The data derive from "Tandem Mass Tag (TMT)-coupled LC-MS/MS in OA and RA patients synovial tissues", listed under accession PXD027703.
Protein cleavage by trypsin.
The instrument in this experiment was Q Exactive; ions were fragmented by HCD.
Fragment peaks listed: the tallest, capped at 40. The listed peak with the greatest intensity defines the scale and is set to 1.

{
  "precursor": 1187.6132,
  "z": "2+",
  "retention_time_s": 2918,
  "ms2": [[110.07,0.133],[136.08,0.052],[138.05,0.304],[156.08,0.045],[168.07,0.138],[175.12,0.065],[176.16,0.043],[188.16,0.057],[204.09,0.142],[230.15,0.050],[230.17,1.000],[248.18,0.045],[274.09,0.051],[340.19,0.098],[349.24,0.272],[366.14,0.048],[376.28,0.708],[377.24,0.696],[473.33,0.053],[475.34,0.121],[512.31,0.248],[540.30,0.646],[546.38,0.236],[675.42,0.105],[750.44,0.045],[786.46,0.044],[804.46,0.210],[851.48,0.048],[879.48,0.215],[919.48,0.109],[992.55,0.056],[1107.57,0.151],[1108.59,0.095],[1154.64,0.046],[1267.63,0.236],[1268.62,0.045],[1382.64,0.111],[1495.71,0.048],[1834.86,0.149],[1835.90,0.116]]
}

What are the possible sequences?
[TMT6plex]-FYPLEIDYGQDEEAVK[TMT6plex]
How sure: 99%

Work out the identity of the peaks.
{"cleaved tag": 230.17, "y1": 376.28, "b1": 377.24, "b2": 540.30, "a1": 349.24, "a2": 512.31, "y3": 546.38, "y9": 1267.63, "b5": 879.48, "y5": 804.46, "b7": 1107.57, "y2": 475.34, "y6": 919.48, "y4": 675.42, "b6": 992.55, "imm. Y": 136.08, "a5": 851.48, "b4": 750.44, "y5-H2O": 786.46}